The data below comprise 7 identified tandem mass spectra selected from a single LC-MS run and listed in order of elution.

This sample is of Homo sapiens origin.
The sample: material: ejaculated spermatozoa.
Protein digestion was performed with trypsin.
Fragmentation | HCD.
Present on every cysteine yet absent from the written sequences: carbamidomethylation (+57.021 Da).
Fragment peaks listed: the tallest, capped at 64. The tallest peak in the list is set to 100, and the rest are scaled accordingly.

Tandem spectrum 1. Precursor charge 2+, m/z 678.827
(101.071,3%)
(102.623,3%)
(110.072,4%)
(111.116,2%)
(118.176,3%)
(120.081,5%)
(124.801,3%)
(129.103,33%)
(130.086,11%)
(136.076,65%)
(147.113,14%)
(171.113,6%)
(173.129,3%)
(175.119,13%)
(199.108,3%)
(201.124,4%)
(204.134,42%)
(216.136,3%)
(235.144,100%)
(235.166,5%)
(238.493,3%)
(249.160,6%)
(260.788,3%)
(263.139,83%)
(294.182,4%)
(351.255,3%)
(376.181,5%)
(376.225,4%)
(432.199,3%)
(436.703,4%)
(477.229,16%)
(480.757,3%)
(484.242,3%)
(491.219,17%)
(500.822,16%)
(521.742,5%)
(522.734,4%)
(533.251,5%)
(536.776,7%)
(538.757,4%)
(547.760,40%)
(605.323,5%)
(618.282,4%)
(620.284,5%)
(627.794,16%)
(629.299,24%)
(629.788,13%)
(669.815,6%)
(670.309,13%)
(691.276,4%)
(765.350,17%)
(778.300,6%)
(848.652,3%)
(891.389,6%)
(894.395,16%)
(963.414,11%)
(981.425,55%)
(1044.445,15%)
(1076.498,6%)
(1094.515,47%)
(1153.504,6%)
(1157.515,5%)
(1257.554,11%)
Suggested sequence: VYLSECKTGN[+0.9840]GK (confident)
Chemical formula: C57H93N15O21S
Source protein: Plasminogen (PLG, P00747)
Peak assignments:
- y1-H2O, 129.10
- y1-NH3, 130.09
- imm(Y), 136.08
- y1, 147.11
- int. LS-CO, 173.13
- int. LS, 201.12
- y2, 204.13
- a2, 235.14
- b2, 263.14
- y4, 376.18
- b3, 376.23
- b7-NH3(2+), 432.20
- y5, 477.23
- y9(2+), 491.22
- y10-H2O(2+), 538.76
- y10(2+), 547.76
- y6, 605.32
- y11-H2O(2+), 620.28
- y11(2+), 629.30
- precursor-H2O(2+), 669.82
- precursor-NH3(2+), 670.31
- y7, 765.35
- y8, 894.40
- y9-H2O, 963.41
- y9, 981.43
- y10-H2O, 1076.50
- y10, 1094.52
- b10, 1153.50

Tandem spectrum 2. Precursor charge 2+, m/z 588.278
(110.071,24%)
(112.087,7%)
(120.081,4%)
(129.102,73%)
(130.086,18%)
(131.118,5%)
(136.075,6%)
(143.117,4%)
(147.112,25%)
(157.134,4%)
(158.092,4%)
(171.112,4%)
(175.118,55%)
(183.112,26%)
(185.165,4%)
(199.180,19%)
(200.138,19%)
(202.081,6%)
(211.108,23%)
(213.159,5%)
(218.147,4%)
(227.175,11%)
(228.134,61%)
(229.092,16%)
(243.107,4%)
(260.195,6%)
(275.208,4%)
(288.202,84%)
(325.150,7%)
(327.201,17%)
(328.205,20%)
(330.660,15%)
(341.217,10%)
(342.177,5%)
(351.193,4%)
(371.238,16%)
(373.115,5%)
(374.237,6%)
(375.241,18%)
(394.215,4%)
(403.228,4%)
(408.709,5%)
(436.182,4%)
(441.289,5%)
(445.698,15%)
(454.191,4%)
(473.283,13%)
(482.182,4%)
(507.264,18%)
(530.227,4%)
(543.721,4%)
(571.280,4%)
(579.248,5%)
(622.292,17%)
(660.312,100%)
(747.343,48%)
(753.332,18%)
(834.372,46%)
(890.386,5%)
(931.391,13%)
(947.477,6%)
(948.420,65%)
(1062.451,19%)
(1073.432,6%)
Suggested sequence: LNNSSPCDIR (confident)
Chemical formula: C46H78N16O18S
Source protein: Deleted in lung and esophageal cancer protein 1 (DLEC1, Q9Y238)
Peak assignments:
- imm(R-NH3), 112.09
- y1-NH3, 158.09
- y1, 175.12
- a2, 200.14
- int. NS, 202.08
- b2-NH3, 211.11
- b2, 228.13
- int. NN, 229.09
- y2, 288.20
- b3-NH3, 325.15
- y5(2+), 330.66
- b3, 342.18
- int. PCD, 373.12
- y3, 403.23
- y5, 660.31
- y6, 747.34
- y7, 834.37
- y8-NH3, 931.39
- y8, 948.42
- y9, 1062.45

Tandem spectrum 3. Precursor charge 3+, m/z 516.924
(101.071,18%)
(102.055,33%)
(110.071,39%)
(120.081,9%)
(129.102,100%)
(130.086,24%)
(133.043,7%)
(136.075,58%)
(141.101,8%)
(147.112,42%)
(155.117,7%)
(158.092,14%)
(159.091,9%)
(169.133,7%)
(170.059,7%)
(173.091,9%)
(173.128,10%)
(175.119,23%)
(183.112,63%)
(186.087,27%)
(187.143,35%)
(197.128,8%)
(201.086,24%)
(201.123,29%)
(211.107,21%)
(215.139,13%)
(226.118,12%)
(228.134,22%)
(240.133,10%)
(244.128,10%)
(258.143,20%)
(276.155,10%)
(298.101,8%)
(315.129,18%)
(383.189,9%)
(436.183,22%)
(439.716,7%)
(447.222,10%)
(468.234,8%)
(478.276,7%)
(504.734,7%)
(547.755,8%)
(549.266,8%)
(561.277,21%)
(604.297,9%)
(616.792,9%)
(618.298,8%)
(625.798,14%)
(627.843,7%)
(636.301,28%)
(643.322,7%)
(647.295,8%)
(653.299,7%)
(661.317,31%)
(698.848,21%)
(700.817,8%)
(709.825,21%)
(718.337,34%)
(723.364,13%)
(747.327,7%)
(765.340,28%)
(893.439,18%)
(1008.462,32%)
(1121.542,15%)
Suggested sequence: INAEIDKESLCEK (confident)
Chemical formula: C64H109N17O25S
Source protein: Sperm flagellar protein 2 (SPEF2, Q9C093)
Peak assignments:
- imm(E), 102.06
- y1-H2O, 129.10
- y1-NH3, 130.09
- imm(C(cam)), 133.04
- y1, 147.11
- b2-NH3, 211.11
- b2, 228.13
- y2-H2O, 258.14
- y2, 276.16
- int. NAE, 315.13
- y3, 436.18
- y7(2+), 447.22
- y8(2+), 504.73
- y4, 549.27
- y9(2+), 561.28
- y10-H2O(2+), 616.79
- y10(2+), 625.80
- y5, 636.30
- y11(2+), 661.32
- y12-NH3(2+), 709.83
- y12(2+), 718.34
- y6-H2O, 747.33
- y6, 765.34
- y7, 893.44
- y8, 1008.46
- y9, 1121.54

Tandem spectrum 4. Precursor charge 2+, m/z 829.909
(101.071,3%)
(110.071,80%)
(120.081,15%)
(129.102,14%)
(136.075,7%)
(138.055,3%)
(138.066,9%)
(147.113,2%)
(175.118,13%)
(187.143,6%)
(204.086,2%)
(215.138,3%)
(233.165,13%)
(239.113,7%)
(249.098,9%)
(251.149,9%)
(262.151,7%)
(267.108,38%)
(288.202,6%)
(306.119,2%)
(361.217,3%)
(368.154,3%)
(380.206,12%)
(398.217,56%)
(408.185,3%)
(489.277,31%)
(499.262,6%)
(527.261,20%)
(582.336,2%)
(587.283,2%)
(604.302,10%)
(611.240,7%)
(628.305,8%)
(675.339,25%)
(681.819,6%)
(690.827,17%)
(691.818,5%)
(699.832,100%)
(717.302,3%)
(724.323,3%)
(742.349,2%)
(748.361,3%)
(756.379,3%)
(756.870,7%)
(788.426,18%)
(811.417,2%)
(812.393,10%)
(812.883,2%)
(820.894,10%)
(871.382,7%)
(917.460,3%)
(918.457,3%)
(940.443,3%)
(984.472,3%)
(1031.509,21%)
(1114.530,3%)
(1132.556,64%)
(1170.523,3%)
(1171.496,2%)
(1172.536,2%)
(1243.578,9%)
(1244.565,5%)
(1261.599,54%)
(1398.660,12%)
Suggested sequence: FLHETNEIADQVSR (confident)
Chemical formula: C71H111N21O25
Source protein: Intraflagellar transport protein 172 homolog (IFT172, Q9UG01)
Peak assignments:
- imm(Q), 101.07
- imm(H), 110.07
- imm(F), 120.08
- y1, 175.12
- a2, 233.17
- int. HE-CO, 239.11
- int. HE-H2O, 249.10
- int. LH, 251.15
- y2, 262.15
- int. HE, 267.11
- y3, 361.22
- int. HET, 368.15
- b3-H2O, 380.21
- b3, 398.22
- y4, 489.28
- a4, 499.26
- b4, 527.26
- y5-NH3, 587.28
- y5, 604.30
- b5, 628.31
- y6, 675.34
- b12-NH3(2+), 690.83
- y12(2+), 699.83
- b6, 742.35
- y13(2+), 756.38
- y7, 788.43
- precursor-H2O(2+), 820.89
- b7, 871.38
- y8, 917.46
- y8+i, 918.46
- b8, 984.47
- y9, 1031.51
- y10-H2O, 1114.53
- y10, 1132.56
- b10, 1170.52
- y11-H2O, 1243.58
- y11-NH3, 1244.57
- y11, 1261.60
- y12, 1398.66

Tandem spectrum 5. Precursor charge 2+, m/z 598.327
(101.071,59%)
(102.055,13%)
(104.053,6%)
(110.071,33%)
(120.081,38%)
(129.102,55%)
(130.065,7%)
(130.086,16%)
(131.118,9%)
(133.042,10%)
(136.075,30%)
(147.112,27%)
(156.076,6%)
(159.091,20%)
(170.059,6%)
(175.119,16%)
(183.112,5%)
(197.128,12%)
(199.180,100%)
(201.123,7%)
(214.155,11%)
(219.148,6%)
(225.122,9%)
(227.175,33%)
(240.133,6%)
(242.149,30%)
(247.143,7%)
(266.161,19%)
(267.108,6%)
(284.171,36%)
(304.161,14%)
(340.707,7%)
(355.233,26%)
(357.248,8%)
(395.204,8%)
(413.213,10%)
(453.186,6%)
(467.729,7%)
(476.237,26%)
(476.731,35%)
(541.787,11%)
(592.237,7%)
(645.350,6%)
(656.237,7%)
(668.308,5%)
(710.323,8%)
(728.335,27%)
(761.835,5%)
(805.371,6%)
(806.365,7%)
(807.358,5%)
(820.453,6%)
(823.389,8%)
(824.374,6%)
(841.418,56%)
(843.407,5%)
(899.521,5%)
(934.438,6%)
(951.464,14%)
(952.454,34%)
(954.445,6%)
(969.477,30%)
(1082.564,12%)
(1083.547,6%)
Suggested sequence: ILQIEWEHK (confident)
Chemical formula: C56H86N14O15
Source protein: Cilia- and flagella-associated protein 43 (CFAP43, Q8NDM7)
Peak assignments:
- imm(Q), 101.07
- imm(E), 102.06
- imm(H), 110.07
- y1-H2O, 129.10
- y1-NH3, 130.09
- y1, 147.11
- imm(W), 159.09
- a2, 199.18
- int. LQ-CO, 214.16
- b2, 227.18
- int. LQ, 242.15
- y2-H2O, 266.16
- int. EH, 267.11
- y2, 284.17
- b3, 355.23
- y3-H2O, 395.20
- y3, 413.21
- int. WEH, 453.19
- y7-H2O(2+), 476.24
- y7-NH3(2+), 476.73
- y8(2+), 541.79
- y5-H2O, 710.32
- y5, 728.34
- y6, 841.42
- y7-H2O, 951.46
- y7-NH3, 952.45
- y7, 969.48
- y8, 1082.56

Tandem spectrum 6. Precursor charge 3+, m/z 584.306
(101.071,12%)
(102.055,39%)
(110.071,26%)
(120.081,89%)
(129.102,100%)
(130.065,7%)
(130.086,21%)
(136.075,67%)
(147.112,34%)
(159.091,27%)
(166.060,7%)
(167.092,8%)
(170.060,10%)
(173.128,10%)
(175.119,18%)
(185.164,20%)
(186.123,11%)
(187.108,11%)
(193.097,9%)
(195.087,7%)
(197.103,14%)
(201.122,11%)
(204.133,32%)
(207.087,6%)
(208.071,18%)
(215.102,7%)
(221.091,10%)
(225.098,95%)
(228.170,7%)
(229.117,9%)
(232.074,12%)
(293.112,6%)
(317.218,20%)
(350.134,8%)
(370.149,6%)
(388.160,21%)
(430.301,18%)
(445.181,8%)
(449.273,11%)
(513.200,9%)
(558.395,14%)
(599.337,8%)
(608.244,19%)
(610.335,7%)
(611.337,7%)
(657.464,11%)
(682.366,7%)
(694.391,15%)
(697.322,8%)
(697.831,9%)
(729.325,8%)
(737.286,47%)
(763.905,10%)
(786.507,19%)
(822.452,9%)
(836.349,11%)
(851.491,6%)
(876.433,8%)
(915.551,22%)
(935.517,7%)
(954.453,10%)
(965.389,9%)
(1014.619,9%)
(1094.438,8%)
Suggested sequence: SHYGYEVEEVKILGK (confident)
Chemical formula: C80H123N19O25
Source protein: Intraflagellar transport protein 172 homolog (IFT172, Q9UG01)
Peak assignments:
- imm(E), 102.06
- imm(H), 110.07
- y1-H2O, 129.10
- y1-NH3, 130.09
- imm(Y), 136.08
- y1, 147.11
- y2-H2O, 186.12
- y2-NH3, 187.11
- int. YG-CO, 193.10
- a2, 197.10
- int. EV-CO, 201.12
- y2, 204.13
- b2-H2O, 207.09
- int. YG, 221.09
- b2, 225.10
- int. VK, 228.17
- int. EV, 229.12
- int. YE, 293.11
- y3, 317.22
- int. GYE, 350.13
- b3-H2O, 370.15
- b3, 388.16
- y4, 430.30
- b4, 445.18
- y8-H2O(2+), 449.27
- int. YGYE, 513.20
- y5, 558.40
- b5, 608.24
- y6, 657.46
- b6, 737.29
- y13(2+), 763.91
- y7, 786.51
- b7, 836.35
- y8, 915.55
- b8, 965.39
- y9, 1014.62
- b9, 1094.44

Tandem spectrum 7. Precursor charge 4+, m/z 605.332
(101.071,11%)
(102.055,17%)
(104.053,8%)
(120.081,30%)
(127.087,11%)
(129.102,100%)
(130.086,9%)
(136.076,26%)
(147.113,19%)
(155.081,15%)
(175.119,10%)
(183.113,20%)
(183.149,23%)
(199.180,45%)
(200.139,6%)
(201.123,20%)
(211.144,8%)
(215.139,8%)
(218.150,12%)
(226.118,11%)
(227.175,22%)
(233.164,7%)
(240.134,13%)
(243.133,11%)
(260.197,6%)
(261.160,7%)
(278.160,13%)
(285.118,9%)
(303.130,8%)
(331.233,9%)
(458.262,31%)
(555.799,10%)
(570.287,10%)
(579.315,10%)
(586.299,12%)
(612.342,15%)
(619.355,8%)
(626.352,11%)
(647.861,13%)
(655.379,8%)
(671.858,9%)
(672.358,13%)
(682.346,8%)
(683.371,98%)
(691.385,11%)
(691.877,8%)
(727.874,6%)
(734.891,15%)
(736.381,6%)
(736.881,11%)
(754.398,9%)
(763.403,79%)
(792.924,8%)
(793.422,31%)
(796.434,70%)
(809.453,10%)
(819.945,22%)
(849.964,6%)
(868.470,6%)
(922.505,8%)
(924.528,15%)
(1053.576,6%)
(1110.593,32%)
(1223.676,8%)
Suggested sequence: KTDIPAGPLGSSALGEKPITFYR (confident)
Chemical formula: C110H176N28O33
Source protein: Centrosome-associated protein ALMS1 (ALMS1, Q8TCU4)
Peak assignments:
- imm(E), 102.06
- imm(F), 120.08
- int. GP-CO, 127.09
- imm(Y), 136.08
- int. GP, 155.08
- y1, 175.12
- int. IP-CO, 183.15
- int. IP, 211.14
- int. IT, 215.14
- int. PAG, 226.12
- b5(2+), 278.16
- int. GSSA, 303.13
- b4, 458.26
- y9(2+), 555.80
- y16(3+), 579.32
- y4, 586.30
- y10(2+), 612.34
- b6, 626.35
- y11(2+), 647.86
- a7, 655.38
- b7, 683.37
- y13(2+), 734.89
- y14-H2O(2+), 754.40
- y14(2+), 763.40
- y6, 796.43
- y15(2+), 819.95
- y16(2+), 868.47
- y7, 924.53
- y8, 1053.58
- y9, 1110.59
- y10, 1223.68